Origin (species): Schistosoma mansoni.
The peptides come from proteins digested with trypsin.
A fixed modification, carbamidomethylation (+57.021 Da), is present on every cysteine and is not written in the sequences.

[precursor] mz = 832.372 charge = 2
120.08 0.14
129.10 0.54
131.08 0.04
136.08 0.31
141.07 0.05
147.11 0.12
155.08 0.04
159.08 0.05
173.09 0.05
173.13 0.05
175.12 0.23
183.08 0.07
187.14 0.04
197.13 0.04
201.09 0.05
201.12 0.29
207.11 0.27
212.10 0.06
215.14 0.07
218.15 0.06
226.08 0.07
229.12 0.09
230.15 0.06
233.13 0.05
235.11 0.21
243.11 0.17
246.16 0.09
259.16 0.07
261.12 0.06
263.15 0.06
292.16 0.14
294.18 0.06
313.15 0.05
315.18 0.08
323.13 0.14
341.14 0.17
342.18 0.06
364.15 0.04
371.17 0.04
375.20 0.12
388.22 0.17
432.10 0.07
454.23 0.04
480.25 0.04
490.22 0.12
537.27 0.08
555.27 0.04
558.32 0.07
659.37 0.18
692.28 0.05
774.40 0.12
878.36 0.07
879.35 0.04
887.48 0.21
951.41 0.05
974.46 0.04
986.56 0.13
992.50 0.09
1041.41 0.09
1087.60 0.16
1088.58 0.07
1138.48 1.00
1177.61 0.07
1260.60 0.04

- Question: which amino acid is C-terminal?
  R, arginine.

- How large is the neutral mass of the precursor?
  By the relation M = (m/z − 1.00728) × 2, M is 1662.729 Da.

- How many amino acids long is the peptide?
  The peptide has 13 residues.

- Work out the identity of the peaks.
  - y_1 +R, 175.12
- y_2 +A, 246.16
- y_3 +E, 375.20
- y_4 +D, 490.22
- y_6 +SD, 692.28
- y_7 +W, 878.36
- y_9 +PY, 1138.48
- b_2 +SF, 235.11
- a_2, 207.11
- imm(F), 120.08
- imm(Y), 136.08

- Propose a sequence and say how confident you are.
  SFYKPYWSDDEAR 0.99

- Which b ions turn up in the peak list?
  b2.